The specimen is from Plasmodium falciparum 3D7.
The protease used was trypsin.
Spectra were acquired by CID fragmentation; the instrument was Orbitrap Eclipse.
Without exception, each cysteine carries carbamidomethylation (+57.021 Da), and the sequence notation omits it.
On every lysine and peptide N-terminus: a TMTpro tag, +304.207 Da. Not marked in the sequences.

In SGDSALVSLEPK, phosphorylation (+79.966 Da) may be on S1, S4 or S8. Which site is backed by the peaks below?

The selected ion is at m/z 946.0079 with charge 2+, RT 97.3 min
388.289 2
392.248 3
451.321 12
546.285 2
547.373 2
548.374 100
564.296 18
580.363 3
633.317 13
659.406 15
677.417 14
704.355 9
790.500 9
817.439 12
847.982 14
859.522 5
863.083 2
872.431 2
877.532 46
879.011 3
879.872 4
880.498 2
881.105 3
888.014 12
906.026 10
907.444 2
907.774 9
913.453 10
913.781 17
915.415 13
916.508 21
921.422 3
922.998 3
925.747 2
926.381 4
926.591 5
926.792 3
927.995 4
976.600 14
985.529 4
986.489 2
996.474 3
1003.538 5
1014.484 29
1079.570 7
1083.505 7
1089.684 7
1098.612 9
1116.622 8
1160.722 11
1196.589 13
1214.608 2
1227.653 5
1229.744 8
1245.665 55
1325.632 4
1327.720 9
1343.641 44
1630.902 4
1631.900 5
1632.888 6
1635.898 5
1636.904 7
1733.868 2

The modification must be on S4, not on S1, to fit b1 at 392.248, b3 at 564.296 and y9 at 1327.720. The signal assigned to y5 at 877.532, y6 at 976.600 and b7 at 1014.484 is compatible with S4 and not with S8. The location is S4: SGDS[+79.9663]ALVSLEPK.

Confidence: confident
Marked peaks:
451.321	y1
548.374	y2
677.417	y3
790.500	y4
877.532	y5
976.600	y6
1089.684	y7
1160.722	y8
1327.720	y9
392.248	b1
564.296	b3
915.415	b6
1014.484	b7
1214.608	b9
1343.641	b10
659.406	y3-H2O
859.522	y5-H2O
1229.744	y9-H3PO4
546.285	b3-H2O
633.317	b4-H3PO4
704.355	b5-H3PO4
817.439	b6-H3PO4
916.508	b7-H3PO4
996.474	b7-H2O
1003.538	b8-H3PO4
1083.505	b8-H2O
1116.622	b9-H3PO4
1196.589	b9-H2O
1245.665	b10-H3PO4
1325.632	b10-H2O
986.489	a7